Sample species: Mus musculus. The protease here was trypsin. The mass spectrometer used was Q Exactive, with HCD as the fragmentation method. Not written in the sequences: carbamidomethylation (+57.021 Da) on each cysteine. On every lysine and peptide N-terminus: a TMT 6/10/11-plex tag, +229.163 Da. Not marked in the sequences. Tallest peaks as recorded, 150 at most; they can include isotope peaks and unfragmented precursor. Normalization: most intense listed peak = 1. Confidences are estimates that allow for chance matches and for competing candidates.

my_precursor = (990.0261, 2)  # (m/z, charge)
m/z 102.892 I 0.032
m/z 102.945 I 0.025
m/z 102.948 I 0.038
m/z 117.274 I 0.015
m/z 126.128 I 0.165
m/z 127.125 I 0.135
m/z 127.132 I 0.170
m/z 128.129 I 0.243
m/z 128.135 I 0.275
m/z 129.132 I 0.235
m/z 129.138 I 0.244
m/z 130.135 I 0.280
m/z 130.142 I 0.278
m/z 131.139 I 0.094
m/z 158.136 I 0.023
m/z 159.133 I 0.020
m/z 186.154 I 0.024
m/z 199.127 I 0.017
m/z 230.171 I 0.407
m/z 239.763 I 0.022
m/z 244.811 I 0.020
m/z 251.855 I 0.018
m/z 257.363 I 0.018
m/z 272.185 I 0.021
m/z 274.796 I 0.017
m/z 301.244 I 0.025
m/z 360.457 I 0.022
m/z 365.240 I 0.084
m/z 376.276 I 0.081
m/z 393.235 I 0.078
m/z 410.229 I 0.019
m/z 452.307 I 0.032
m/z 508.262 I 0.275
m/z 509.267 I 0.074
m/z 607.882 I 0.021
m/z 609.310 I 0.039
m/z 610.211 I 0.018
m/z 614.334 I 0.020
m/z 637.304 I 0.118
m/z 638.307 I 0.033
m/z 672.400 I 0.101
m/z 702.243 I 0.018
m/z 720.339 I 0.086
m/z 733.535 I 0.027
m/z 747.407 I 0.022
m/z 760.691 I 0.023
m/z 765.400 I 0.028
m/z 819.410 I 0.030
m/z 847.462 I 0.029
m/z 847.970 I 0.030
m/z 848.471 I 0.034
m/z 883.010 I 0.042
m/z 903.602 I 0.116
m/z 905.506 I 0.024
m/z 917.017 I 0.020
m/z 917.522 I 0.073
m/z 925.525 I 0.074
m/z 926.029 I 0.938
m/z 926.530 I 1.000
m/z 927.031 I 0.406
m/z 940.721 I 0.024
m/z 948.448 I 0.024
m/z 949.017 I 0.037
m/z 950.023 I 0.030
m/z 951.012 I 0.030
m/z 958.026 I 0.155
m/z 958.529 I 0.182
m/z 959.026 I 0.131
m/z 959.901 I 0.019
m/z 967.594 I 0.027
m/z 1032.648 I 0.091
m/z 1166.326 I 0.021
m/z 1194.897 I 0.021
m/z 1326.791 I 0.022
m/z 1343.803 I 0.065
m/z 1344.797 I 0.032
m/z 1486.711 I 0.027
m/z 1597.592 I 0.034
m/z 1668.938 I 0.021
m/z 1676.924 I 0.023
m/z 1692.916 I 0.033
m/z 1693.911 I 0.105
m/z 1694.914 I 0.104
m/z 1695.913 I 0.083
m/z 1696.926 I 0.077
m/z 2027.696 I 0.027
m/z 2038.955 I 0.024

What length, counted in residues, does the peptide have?
Length: 10 residues.

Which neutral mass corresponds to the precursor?
1978.038 Da, obtained as 2 × (m/z − 1.00728).

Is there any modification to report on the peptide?
Modified: yes (oxidation on M4 and oxidation on M8).

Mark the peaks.
126.128 reporter; 127.125 reporter; 127.132 reporter; 128.129 reporter; 128.135 reporter; 129.132 reporter; 129.138 reporter; 130.135 reporter; 130.142 reporter; 131.139 reporter; 230.171 tag ion; 365.240 a1; 376.276 y1; 393.235 b1; 508.262 b2; 509.267 b2 isotope; 609.310 a3; 637.304 b3; 638.307 b3 isotope; 720.339 b4-CH4SO; 733.535 y2; 819.410 b5-CH4SO; 903.602 y4-CH4SO; 948.448 b6-CH4SO; 958.026 precursor-CH4SO++; 958.529 precursor-CH4SO++ isotope; 959.026 precursor-CH4SO++ 2nd isotope; 967.594 y4; 1032.648 y5-CH4SO

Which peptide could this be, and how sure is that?
YDEM[Oxidation]VESM[Oxidation]KK
Confidence in the match: very high, 99%
Other candidates: n/a

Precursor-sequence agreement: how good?
The computed m/z is 990.0253; the error is therefore +0.8 ppm.